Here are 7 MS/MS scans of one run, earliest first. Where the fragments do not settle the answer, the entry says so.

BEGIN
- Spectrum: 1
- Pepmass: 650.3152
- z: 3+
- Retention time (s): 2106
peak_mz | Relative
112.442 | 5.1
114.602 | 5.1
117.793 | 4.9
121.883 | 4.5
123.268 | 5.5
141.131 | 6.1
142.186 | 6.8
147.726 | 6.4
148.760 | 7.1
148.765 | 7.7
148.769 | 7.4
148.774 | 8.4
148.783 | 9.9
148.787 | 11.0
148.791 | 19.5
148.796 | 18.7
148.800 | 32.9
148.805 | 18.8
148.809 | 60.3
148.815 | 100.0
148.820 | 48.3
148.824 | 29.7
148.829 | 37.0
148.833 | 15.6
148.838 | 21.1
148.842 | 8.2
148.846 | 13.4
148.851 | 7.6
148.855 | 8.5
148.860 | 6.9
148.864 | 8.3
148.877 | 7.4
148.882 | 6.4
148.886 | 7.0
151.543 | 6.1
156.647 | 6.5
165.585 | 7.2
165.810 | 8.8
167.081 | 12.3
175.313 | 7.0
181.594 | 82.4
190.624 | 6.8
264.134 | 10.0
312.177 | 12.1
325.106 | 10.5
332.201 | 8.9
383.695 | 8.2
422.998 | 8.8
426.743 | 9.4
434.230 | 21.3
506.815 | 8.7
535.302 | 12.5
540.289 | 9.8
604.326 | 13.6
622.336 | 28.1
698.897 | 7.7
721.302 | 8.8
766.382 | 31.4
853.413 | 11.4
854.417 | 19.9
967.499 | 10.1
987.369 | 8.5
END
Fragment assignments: 312.18: y2, 383.70: y6²⁺, 535.30: b2, 540.29: y4, 604.33: b3-H2O, 622.34: b3, 766.38: y6, 853.41: y7
Best match: [TMTpro]-ETSPS[Phospho]PLSPEVEHR - leaning / [TMTpro]-ETSPSPLS[Phospho]PEVEHR - doubtful
The site of the modification is ambiguous.

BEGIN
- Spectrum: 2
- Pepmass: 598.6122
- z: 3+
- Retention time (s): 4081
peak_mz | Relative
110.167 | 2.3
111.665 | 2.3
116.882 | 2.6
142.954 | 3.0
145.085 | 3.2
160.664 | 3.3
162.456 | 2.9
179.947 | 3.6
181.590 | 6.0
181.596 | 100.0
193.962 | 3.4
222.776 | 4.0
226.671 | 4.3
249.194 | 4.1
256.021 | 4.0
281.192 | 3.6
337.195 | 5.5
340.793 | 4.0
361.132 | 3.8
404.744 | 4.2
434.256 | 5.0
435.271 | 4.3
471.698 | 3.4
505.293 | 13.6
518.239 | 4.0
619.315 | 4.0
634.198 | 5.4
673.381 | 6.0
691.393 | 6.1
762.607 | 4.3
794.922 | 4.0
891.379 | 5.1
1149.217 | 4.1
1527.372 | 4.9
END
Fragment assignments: 434.26: b1, 435.27: y3, 505.29: b2, 673.38: b4-H2O, 691.39: b4
Best match: [TMTpro]-EAVSAAS[Phospho]EDDIFR - leaning / [TMTpro]-EAVS[Phospho]AASEDDIFR - doubtful
The site of the modification is ambiguous.

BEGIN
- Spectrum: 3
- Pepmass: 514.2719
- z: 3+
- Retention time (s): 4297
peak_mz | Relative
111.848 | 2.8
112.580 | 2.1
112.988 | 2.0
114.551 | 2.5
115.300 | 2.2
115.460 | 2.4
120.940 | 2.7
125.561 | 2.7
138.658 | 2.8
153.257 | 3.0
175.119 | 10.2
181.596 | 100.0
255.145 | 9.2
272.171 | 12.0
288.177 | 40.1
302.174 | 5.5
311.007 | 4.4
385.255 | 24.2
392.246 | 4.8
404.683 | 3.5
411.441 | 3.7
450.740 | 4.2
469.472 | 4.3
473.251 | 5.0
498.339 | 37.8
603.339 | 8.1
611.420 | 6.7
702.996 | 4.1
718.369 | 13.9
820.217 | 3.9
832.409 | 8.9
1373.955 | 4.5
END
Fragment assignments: 175.12: y1, 255.15: y2-NH3, 272.17: y2, 385.26: y3, 392.25: b1, 498.34: y4, 603.34: b4-H3PO4, 611.42: y5, 718.37: b5-H3PO4, 832.41: b6-H3PO4
Best match: [TMTpro]-SAS[Phospho]ADNLILPR - confident
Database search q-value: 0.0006
Order not fixed by the main ion series: A2-N6

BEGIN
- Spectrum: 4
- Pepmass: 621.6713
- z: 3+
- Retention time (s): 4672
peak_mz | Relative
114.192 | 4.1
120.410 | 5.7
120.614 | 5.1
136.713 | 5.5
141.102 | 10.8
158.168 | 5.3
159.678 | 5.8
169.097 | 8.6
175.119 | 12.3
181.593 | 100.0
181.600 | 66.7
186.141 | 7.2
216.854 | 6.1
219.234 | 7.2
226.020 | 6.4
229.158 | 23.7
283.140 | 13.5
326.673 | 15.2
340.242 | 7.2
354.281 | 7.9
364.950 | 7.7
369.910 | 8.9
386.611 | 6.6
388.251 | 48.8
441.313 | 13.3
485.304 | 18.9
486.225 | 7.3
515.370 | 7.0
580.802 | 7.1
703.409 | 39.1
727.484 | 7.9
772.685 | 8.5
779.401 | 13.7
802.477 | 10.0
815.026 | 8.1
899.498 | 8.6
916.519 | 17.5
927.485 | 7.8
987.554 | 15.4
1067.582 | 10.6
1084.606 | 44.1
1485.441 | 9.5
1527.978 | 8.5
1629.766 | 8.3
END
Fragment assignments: 175.12: y1, 283.14: int(PAN), 485.30: b2-H3PO4, 486.23: b1, 703.41: y7, 779.40: b4, 802.48: y8, 899.50: y9-NH3, 916.52: y9, 987.55: y10, 1067.58: y11-NH3, 1084.61: y11
Best match: [TMTpro]-T[Phospho]PPVPANVSGATVLR - confident
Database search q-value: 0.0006
Order not fixed by the main ion series: P2-V4, S9-L14

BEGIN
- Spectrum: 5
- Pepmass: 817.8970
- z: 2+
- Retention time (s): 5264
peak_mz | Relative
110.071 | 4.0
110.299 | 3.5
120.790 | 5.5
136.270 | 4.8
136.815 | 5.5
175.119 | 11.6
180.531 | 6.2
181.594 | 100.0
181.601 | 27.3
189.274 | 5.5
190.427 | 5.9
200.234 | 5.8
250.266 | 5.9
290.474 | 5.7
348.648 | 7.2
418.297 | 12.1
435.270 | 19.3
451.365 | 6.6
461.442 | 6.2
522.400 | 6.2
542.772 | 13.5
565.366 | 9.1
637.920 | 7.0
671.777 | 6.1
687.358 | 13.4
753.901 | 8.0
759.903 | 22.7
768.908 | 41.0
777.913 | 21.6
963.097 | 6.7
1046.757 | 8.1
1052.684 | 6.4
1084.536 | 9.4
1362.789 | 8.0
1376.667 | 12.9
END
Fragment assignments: 110.07: H immonium, 175.12: y1, 418.30: b1, 435.27: y3, 565.37: b2, 687.36: y5, 768.91: precursor-H3PO4²⁺
Best match: [TMTpro]-IFS[Phospho]SEHDIFR - tentative / [TMTpro]-IFSS[Phospho]EHDIFR - tentative
The site of the modification is ambiguous.

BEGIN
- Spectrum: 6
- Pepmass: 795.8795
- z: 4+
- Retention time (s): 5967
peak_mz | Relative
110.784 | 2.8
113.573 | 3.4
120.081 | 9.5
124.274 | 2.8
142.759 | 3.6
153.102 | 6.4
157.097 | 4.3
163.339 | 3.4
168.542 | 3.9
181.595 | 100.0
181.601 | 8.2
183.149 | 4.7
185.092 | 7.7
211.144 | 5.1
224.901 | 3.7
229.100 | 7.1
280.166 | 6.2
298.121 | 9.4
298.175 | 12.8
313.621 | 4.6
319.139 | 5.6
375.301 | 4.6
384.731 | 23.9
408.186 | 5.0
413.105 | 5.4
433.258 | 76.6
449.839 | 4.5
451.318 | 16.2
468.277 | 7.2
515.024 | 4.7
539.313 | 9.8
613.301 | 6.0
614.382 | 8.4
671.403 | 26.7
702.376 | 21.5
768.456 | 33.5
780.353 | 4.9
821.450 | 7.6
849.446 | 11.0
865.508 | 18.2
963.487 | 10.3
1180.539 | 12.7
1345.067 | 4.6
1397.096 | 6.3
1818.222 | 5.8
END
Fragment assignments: 120.08: F immonium, 157.10: int(SP-CO), 183.15: int(PL-CO), 185.09: int(SP), 211.14: int(PL), 229.10: int(PM), 319.14: int(FNG), 384.73: y4²⁺, 433.26: y5²⁺, 451.32: y1, 468.28: b1, 539.31: b2, 614.38: y2, 671.40: y3, 702.38: b3, 768.46: y4, 821.45: a4, 849.45: b4, 865.51: y5, 963.49: b5, 1180.54: b7
Best match: [TMTpro]-YAYFNGC[Carbamidomethyl]SSPTAPLS[Phospho]PMSPPGYK[TMTpro] - tentative / [TMTpro]-YAYFNGC[Carbamidomethyl]SS[Phospho]PTAPLSPMSPPGYK[TMTpro] - doubtful / [TMTpro]-YAYFNGC[Carbamidomethyl]SSPTAPLSPMS[Phospho]PPGYK[TMTpro] - doubtful
The site of the modification is ambiguous.

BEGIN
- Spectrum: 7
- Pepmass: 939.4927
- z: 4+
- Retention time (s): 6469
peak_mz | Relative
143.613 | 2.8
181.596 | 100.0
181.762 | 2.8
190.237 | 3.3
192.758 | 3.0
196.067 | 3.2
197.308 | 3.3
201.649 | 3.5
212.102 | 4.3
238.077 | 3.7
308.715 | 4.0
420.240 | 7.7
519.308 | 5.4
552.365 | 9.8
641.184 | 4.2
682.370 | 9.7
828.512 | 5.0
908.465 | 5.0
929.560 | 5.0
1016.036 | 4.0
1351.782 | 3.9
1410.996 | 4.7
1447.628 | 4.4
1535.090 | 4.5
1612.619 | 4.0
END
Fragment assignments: 420.24: b1, 519.31: b2, 552.37: y2, 682.37: b3, 828.51: y4, 908.47: b5, 929.56: y5
Best match: [TMTpro]-DVYPEPPSRTPAPS[Phospho]PQTSLPNPITYLTK[TMTpro] - tentative / [TMTpro]-DVYPEPPSRT[Phospho]PAPSPQTSLPNPITYLTK[TMTpro] - doubtful / [TMTpro]-DVYPEPPSRTPAPSPQTS[Phospho]LPNPITYLTK[TMTpro] - doubtful / [TMTpro]-DVYPEPPS[Phospho]RTPAPSPQTSLPNPITYLTK[TMTpro] - doubtful
The site of the modification is ambiguous.

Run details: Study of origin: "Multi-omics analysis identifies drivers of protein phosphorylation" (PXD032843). The sample was obtained from Mus musculus. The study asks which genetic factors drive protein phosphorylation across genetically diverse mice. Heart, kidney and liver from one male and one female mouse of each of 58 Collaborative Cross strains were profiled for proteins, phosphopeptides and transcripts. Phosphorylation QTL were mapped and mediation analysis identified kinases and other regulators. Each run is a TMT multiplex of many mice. Recorded for this sample: strain: Collaborative Cross strains (mixed in multiplex); material: heart; treatment: fasted 6 hours; extract: Fe-NTA phosphopeptide enrichment; multiplexed samples: male and female mice of 58 Collaborative Cross strains plus pooled reference. The protease used was trypsin. Method used for fragmentation: HCD.